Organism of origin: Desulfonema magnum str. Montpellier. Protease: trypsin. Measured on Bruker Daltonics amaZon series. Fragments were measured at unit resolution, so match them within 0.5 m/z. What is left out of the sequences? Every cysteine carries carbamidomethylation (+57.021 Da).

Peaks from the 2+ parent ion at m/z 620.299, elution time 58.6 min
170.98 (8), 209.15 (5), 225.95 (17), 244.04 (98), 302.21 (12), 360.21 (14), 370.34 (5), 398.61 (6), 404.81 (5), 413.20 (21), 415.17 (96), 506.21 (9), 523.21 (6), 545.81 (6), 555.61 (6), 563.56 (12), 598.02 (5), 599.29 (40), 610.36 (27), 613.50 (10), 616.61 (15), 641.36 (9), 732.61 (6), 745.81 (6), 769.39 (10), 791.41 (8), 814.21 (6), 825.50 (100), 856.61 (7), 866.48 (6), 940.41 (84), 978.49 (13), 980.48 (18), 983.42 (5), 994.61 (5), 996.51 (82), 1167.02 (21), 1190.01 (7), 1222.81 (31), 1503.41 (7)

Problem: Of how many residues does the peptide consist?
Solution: 11 residues long.

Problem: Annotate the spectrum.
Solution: 244.04 y2, 599.29 y5, 825.50 y7, 413.20 y7²⁺, 940.41 y8, 563.56 y10²⁺, 170.98 b2, 415.17 b4, 641.36 b6, 769.39 b7, 996.51 b9, 225.95 y2-H2O, 866.48 b8-NH3, 978.49 b9-H2O

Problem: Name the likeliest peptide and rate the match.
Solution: LGEDPEQNIPK, almost certain, 99%

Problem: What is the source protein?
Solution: Pyruvate carboxyltransferase family protein (dnm_037070, A0A975GP93), residues 364 to 374.